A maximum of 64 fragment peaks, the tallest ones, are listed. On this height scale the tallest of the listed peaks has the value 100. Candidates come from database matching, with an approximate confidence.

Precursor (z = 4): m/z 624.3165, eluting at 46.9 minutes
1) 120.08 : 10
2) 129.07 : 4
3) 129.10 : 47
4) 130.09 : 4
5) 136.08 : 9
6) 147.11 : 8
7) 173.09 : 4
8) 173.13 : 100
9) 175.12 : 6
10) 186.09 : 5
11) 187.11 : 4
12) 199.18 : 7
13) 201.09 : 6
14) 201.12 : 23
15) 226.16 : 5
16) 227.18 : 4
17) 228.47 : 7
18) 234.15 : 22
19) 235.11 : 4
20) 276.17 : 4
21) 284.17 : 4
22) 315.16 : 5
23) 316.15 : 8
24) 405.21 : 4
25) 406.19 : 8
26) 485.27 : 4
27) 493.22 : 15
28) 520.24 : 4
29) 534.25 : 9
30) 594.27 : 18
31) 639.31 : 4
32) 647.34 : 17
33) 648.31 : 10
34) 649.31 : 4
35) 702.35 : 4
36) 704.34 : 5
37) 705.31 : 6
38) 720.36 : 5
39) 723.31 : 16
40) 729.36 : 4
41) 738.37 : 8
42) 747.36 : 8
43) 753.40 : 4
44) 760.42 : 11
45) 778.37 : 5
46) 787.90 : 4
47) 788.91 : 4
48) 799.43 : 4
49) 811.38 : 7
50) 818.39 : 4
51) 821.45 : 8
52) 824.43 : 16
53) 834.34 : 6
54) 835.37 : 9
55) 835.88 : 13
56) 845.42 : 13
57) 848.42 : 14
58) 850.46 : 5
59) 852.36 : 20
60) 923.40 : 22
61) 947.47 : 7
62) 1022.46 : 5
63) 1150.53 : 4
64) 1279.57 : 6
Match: AKDPPRSPPDSESEQLLLETER
Reliability: 90%
Other possibilities: -
Modified residues: none; Elemental formula: C105H172N30O40; Monoisotopic mass: 2493.2347 Da; Bonds covered: 8 of 21; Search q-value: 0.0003; Observed mass: 2493.237 Da; Order not shown by the fragments: A1-D3, P4-E12, S13-Q15, T20-E21
Fragment assignments:
1) 120.08 : 10 (?)
2) 129.07 : 4 (?)
3) 129.10 : 47 (?)
4) 130.09 : 4 (?)
5) 136.08 : 9 (?)
6) 147.11 : 8 (?)
7) 173.09 : 4 (?)
8) 173.13 : 100 (?)
9) 175.12 : 6 (y1)
10) 186.09 : 5 (?)
11) 187.11 : 4 (?)
12) 199.18 : 7 (?)
13) 201.09 : 6 (?)
14) 201.12 : 23 (?)
15) 226.16 : 5 (?)
16) 227.18 : 4 (?)
17) 228.47 : 7 (?)
18) 234.15 : 22 (?)
19) 235.11 : 4 (?)
20) 276.17 : 4 (?)
21) 284.17 : 4 (?)
22) 315.16 : 5 (b3)
23) 316.15 : 8 (?)
24) 405.21 : 4 (y3)
25) 406.19 : 8 (?)
26) 485.27 : 4 (?)
27) 493.22 : 15 (?)
28) 520.24 : 4 (?)
29) 534.25 : 9 (y4)
30) 594.27 : 18 (?)
31) 639.31 : 4 (b12++)
32) 647.34 : 17 (y5)
33) 648.31 : 10 (?)
34) 649.31 : 4 (?)
35) 702.35 : 4 (?)
36) 704.34 : 5 (?)
37) 705.31 : 6 (?)
38) 720.36 : 5 (?)
39) 723.31 : 16 (?)
40) 729.36 : 4 (?)
41) 738.37 : 8 (?)
42) 747.36 : 8 (?)
43) 753.40 : 4 (?)
44) 760.42 : 11 (y6)
45) 778.37 : 5 (?)
46) 787.90 : 4 (?)
47) 788.91 : 4 (?)
48) 799.43 : 4 (?)
49) 811.38 : 7 (b15++)
50) 818.39 : 4 (?)
51) 821.45 : 8 (?)
52) 824.43 : 16 (?)
53) 834.34 : 6 (?)
54) 835.37 : 9 (?)
55) 835.88 : 13 (?)
56) 845.42 : 13 (?)
57) 848.42 : 14 (?)
58) 850.46 : 5 (?)
59) 852.36 : 20 (?)
60) 923.40 : 22 (?)
61) 947.47 : 7 (?)
62) 1022.46 : 5 (?)
63) 1150.53 : 4 (?)
64) 1279.57 : 6 (?)
Further peaks fit a co-eluting peptide: SLDFKEQVAEETSGDSK [z=3] - 147.11 (y1), 201.12 (b2), 234.15 (y2), 316.15 (b3), 406.19 (y4), 493.22 (y5), 594.27 (y6), 720.36 (b6), 723.31 (y7), 848.42 (b7), 852.36 (y8), 923.40 (y9), 1022.46 (y10), 1279.57 (y12)

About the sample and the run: The sample was sourced from Homo sapiens. Recorded for this sample: strain: HEK-293T; material: nuclear extract; extract: mNeonGreen-Trap immunoprecipitation. Digestion enzyme: trypsin. Measured on Orbitrap Exploris 480 (HCD).